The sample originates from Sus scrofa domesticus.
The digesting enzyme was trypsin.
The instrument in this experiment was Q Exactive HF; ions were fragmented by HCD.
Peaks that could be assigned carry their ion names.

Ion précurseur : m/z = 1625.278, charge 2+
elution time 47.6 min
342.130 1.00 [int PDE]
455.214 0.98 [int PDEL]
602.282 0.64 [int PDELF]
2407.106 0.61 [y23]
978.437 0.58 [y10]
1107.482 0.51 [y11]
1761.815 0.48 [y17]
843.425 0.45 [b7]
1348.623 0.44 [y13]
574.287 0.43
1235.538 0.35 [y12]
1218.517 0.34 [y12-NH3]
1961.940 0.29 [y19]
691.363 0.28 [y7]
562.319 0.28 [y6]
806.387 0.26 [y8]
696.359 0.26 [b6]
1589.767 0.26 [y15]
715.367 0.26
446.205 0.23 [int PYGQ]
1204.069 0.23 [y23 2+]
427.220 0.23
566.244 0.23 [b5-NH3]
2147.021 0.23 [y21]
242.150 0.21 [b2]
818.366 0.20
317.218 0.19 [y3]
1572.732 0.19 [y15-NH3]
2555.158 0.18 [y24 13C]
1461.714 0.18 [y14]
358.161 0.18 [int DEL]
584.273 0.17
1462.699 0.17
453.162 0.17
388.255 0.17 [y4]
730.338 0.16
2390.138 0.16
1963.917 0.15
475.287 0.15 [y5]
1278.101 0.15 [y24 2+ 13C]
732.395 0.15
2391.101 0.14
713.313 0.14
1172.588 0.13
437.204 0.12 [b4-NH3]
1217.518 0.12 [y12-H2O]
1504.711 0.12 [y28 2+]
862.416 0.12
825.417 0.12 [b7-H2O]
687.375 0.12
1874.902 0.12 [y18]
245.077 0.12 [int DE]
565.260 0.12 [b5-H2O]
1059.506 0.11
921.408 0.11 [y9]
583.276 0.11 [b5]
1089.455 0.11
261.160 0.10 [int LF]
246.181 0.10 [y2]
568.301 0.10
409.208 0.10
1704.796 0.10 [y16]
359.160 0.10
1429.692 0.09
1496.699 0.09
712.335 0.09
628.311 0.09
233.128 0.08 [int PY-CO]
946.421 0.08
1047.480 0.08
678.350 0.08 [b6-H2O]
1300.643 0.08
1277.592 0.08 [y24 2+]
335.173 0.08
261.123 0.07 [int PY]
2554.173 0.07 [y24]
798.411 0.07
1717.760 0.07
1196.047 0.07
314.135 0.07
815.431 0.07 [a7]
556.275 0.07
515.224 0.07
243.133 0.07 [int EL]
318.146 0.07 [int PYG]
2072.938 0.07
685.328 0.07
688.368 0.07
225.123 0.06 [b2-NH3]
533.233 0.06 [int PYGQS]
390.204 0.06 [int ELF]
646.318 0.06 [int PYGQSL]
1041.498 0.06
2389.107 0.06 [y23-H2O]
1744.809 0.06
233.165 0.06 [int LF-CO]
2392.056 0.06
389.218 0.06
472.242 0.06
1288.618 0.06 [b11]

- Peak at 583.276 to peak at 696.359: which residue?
  Peak-to-peak difference 113.083; matches leucine or isoleucine (L/I), residue mass 113.084.

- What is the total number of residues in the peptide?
  The peptide is 30 residues long.

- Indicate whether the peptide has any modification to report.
  No, there is none to report.

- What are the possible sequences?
  * LQPDELFPYGQSLGDQLLQEGDDESSAAVK | high